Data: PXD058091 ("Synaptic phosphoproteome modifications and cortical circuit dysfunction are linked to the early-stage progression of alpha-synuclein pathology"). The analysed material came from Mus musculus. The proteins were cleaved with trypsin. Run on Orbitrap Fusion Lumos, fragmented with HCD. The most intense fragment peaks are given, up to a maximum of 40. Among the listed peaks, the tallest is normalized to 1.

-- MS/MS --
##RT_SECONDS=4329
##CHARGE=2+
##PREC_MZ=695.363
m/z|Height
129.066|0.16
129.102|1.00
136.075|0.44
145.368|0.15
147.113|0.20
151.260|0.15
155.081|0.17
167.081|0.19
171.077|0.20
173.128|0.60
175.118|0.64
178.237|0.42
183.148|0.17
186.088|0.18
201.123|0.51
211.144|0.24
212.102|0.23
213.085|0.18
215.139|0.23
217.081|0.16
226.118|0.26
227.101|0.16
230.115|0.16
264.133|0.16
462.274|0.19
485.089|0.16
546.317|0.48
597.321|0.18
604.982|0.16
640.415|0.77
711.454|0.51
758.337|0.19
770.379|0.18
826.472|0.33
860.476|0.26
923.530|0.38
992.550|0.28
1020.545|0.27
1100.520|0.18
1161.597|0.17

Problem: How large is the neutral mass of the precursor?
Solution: Take the m/z, subtract 1.00728, multiply what remains by 2, and you get 1388.711 Da.

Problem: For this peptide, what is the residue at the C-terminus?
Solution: That is arginine (R).

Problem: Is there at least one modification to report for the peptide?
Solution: Yes. Modification(s): phosphorylation on S4.

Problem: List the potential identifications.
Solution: SLVS[Phospho]PDAPLVGVR, near certain, 99%

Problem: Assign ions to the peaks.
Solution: 175.118 -> y1 | 640.415 -> y6 | 711.454 -> y7 | 826.472 -> y8 | 923.530 -> y9 | 462.274 -> y9++ | 201.123 -> b2 | 992.550 -> y10-H3PO4 | 546.317 -> y11-H3PO4++ | 173.128 -> a2 | 183.148 -> PL-CO internal | 211.144 -> PL internal | 213.085 -> PD internal

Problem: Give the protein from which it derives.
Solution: Immunity-related GTPase family Q protein (Irgq, Q8VIM9), residues 316 to 328.

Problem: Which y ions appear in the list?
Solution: y1, y6, y7, y8 and y9.

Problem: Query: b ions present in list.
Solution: b2.

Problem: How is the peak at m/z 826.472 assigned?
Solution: The ion observed at m/z 826.472 is y8. It represents the last 8 residues (DAPLVGVR), charge 1+.